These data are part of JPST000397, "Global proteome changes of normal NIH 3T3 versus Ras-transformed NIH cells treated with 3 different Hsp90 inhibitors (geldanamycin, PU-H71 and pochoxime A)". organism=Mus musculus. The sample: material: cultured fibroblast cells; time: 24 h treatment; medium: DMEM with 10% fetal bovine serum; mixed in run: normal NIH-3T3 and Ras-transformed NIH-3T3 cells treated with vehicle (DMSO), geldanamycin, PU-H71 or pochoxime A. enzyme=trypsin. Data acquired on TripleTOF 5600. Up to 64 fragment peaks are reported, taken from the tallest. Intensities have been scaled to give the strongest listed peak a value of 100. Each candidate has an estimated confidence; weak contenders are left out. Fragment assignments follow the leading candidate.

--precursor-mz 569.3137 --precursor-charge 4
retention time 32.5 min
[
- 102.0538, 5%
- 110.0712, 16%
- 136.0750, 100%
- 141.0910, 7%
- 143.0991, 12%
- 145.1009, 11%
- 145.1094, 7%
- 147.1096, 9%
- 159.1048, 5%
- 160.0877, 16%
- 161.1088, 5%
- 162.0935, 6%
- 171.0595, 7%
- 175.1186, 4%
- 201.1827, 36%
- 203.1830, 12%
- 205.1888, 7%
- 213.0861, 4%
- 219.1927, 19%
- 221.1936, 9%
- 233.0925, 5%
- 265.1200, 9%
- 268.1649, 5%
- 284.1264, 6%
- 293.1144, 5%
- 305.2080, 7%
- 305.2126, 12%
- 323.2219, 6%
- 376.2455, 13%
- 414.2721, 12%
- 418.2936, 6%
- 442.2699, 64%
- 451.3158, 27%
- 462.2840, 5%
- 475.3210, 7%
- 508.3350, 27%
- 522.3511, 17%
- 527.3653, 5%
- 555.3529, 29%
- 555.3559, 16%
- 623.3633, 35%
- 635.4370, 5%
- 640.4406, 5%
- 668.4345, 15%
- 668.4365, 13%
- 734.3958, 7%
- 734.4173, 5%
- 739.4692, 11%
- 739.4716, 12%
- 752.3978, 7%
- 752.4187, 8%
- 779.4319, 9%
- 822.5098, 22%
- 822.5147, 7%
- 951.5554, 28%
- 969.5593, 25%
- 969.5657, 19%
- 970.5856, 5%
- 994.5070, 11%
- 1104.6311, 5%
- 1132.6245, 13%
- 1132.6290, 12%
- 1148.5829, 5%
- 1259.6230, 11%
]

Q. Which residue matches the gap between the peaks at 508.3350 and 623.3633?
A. They sit 115.0283 apart, and that matches aspartate (D) (residue mass 115.0269).

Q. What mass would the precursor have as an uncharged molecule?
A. It comes to 2273.226 Da, via (m/z − 1.00728) × 4.

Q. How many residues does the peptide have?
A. Residue count: 14.

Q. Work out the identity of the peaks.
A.
451.3158 y1
508.3350 y2
623.3633 y3
752.4187 y4
442.2699 b1
555.3559 b2
668.4365 b3
739.4716 b4
969.5657 b6
1132.6290 b7
734.3958 y4-H2O
822.5147 b5-H2O
951.5554 b6-H2O
414.2721 a1
527.3653 a2
640.4406 a3
1104.6311 a7
293.1144 int EY
102.0538 E immonium
110.0712 H immonium
136.0750 Y immonium
305.2126 cleaved tag

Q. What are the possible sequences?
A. (itraq8)-HIIATEYLNYEDGK(itraq8)
Posterior probability: 99%

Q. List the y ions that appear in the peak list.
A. y1, y2, y3 and y4.

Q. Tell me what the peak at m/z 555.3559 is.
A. m/z 555.3559: b2, the first 2 residues (HI), charge 1+.

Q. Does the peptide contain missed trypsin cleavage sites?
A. No, none.

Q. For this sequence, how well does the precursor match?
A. Taking 569.3111 as the calculated m/z, the error equals +4.6 ppm.